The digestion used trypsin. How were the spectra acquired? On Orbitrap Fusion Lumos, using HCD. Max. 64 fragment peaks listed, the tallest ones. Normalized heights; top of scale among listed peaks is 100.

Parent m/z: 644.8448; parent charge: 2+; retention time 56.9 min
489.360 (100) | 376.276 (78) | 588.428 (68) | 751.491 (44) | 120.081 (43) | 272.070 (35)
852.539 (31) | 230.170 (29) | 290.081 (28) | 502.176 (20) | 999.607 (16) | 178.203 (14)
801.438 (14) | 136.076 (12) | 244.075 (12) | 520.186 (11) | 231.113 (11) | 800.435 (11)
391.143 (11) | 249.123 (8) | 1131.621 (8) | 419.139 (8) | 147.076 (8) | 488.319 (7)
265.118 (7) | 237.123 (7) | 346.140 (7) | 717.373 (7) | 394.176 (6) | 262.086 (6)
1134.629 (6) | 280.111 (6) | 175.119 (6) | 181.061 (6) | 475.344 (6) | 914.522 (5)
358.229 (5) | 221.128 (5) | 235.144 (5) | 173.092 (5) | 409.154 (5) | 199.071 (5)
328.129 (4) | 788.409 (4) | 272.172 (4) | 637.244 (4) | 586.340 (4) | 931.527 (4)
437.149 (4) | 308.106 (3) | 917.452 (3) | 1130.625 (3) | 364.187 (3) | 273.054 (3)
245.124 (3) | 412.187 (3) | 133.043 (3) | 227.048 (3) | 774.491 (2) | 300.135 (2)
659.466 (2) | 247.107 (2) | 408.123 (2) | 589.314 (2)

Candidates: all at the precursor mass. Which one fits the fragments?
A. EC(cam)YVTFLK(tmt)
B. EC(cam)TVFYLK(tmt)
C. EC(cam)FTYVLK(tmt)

Answer: C
Totals of matched b and y ions: 4 for A, 4 for B and 8 for C.

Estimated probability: 99%
Peaks accounted for:
120.081,immonium F
133.043,immonium C(cam)
136.076,immonium Y
221.128,internal FT-CO
230.170,intact tag
231.113,internal FT-H2O
237.123,internal TY-CO
247.107,internal TY-H2O
249.123,internal FT
262.086,a2
265.118,internal TY
272.070,b2-H2O
280.111,internal C(cam)F-CO
290.081,b2
308.106,internal C(cam)F
364.187,internal TYV
376.276,y1
394.176,internal FTY-H2O
409.154,a3
412.187,internal FTY
419.139,b3-H2O
437.149,b3
489.360,y2
520.186,b4-H2O
588.428,y3
751.491,y4
852.539,y5
999.607,y6